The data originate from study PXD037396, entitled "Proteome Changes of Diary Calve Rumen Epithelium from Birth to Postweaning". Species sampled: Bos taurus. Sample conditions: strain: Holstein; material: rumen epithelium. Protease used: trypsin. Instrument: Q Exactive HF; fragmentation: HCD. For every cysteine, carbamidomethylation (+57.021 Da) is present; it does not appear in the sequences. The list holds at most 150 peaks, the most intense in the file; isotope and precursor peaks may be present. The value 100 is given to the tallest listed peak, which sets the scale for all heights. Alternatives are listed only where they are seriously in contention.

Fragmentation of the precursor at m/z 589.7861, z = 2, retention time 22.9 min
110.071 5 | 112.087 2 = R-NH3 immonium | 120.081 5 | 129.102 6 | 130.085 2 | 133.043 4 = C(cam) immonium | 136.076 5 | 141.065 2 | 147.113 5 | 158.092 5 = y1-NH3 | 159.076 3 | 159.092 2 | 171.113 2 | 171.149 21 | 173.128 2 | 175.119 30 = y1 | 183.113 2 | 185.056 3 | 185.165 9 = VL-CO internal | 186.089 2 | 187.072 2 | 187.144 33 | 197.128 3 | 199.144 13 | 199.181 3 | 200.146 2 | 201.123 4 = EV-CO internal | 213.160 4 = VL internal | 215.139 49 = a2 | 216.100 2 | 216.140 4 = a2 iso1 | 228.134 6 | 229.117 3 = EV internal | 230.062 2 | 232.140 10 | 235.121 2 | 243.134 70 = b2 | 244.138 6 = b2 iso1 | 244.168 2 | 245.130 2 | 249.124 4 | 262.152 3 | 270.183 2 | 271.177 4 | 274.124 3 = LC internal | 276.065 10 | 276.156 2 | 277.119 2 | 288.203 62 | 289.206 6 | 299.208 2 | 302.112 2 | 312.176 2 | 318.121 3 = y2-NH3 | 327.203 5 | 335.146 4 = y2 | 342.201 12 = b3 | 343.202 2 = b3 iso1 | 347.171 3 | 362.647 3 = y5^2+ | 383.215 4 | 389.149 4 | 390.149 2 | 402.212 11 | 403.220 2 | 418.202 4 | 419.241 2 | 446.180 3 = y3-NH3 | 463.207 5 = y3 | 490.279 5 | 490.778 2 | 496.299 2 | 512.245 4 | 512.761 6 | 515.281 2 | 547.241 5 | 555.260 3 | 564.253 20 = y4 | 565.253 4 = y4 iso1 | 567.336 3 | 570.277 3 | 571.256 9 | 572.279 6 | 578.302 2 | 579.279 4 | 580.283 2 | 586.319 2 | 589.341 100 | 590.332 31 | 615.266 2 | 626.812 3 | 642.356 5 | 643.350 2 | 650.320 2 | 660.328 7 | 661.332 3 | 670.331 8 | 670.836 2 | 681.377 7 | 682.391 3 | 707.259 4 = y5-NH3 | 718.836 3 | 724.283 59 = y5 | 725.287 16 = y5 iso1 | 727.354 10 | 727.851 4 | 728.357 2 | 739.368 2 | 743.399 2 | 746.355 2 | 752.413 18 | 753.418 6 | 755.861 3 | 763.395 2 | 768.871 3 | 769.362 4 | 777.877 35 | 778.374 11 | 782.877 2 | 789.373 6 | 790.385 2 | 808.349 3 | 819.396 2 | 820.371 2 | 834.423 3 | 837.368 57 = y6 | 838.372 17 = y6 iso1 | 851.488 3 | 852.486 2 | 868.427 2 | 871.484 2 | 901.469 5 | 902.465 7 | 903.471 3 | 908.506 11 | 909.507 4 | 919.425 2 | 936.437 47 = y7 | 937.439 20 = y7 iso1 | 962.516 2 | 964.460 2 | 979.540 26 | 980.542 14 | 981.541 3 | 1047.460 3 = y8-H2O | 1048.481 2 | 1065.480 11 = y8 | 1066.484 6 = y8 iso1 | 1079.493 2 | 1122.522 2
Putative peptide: LEVLCTQCR
How sure: 99%
Chemical formula: C47H83N15O16S2 | Theoretical neutral mass: 1177.5584 Da | Error: -0.6 ppm | Cleavages seen: 8 of 8 | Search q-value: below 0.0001 | Species: Bos taurus